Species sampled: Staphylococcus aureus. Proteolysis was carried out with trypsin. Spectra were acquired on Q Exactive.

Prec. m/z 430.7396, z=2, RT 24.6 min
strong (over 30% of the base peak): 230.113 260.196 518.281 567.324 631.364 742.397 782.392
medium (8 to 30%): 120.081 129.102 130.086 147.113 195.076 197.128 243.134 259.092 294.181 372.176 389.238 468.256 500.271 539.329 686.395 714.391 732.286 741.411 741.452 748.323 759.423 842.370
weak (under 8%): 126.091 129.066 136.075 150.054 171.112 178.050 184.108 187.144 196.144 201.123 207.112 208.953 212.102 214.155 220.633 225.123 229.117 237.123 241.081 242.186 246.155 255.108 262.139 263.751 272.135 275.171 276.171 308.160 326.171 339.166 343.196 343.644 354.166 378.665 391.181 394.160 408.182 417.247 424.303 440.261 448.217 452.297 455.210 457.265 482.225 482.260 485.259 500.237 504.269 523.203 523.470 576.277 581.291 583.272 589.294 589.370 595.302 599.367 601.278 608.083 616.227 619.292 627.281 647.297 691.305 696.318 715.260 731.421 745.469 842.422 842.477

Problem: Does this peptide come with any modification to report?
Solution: No modifications to list.

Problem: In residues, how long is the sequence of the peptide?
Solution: Length: 7 residues.

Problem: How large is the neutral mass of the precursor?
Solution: 859.465 Da, where the mass equals 2 times (m/z − 1.00728).

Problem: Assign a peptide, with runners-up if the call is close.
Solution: TQIEELK (confidence 0.99)

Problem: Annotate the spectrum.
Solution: 631.364 [y5], 230.113 [b2], 518.281 [y4], 742.397 [y6-NH3], 260.196 [y2], 147.113 [y1], 372.176 [internal IEE], 129.102 [y1-H2O], 741.411 [y6-H2O], 389.238 [y3], 130.086 [y1-NH3], 500.271 [y4-H2O], 759.423 [y6], 354.166 [internal IEE-H2O], 212.102 [b2-H2O], 242.186 [y2-H2O], 485.259 [internal IEEL], 500.237 [internal QIEE], 326.171 [b3-NH3], 583.272 [b5-H2O], 601.278 [b5], 455.210 [b4-NH3], 343.196 [b3]
Probable co-eluting peptide: DRPVVFK/2 at m/z 430.75, with 272.135 [b2], 294.181 [y2], 468.256 [b4], 567.324 [b5], 589.370 [y5], 714.391 [b6], 745.469 [y6]